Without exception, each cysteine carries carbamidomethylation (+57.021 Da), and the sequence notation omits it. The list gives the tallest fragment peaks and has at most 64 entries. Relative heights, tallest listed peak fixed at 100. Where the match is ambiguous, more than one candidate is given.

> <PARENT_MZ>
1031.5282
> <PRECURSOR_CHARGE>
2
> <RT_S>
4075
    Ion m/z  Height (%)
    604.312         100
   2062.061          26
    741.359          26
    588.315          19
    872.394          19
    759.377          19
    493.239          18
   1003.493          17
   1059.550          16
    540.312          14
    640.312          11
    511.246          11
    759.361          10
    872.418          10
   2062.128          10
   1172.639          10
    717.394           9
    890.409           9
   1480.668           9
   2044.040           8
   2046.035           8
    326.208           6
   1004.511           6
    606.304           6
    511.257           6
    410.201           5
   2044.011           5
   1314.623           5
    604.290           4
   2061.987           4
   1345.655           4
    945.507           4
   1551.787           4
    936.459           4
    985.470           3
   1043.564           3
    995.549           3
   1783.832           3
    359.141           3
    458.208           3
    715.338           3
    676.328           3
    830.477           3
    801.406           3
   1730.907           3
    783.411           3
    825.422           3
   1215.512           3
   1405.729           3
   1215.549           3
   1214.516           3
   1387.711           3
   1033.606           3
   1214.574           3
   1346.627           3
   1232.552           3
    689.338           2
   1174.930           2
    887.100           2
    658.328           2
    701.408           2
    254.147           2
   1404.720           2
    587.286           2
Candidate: [-17.0265]-QGLQTFTMINDLIPNM[+15.9949]VK
Chance of being right: 99%
Other possibilities: none
Modified residues: cyclisation to pyroglutamate on the N-terminus and oxidation on M16
Formula: C91H148N22O28S2
Calculated mass: 2061.0275 Da
Mass error: +7.0 ppm
Peak assignments: a(3)+ at 254.147, internal PNM[+15.9949] at 359.141, b(4)+ at 410.201, internal PNM[+15.9949]V at 458.208, b(5)-H2O+ at 493.239, b(5)+ at 511.246, y(5)-CH4SO+ at 540.312, y(5)-NH3+ at 587.286, y(5)+ at 604.312, b(6)-H2O+ at 640.312, b(6)+ at 658.328, y(6)+ at 717.394, b(7)-H2O+ at 741.359, b(7)+ at 759.361, y(7)+ at 830.477, b(8)-H2O+ at 872.394, b(8)+ at 890.409, y(8)+ at 945.507, b(9)-H2O+ at 985.470, y(9)-CH4SO+ at 995.549, b(9)+ at 1003.493, y(9)+ at 1059.550, y(10)+ at 1172.639, b(11)-H2O+ at 1214.574, b(11)-NH3+ at 1215.549, b(11)+ at 1232.552, b(12)+ at 1345.655, y(12)-NH3+ at 1387.711, y(12)+ at 1404.720, y(12)+ M+1 at 1405.729, y(13)+ at 1551.787

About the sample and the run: Derived from Chryseobacterium nematophagum. Sample conditions: material: culture supernatant (secreted proteins); time: overnight culture; extract: TCA precipitation. Proteins were cut into peptides with trypsin. Source instrument: timsTOF HT.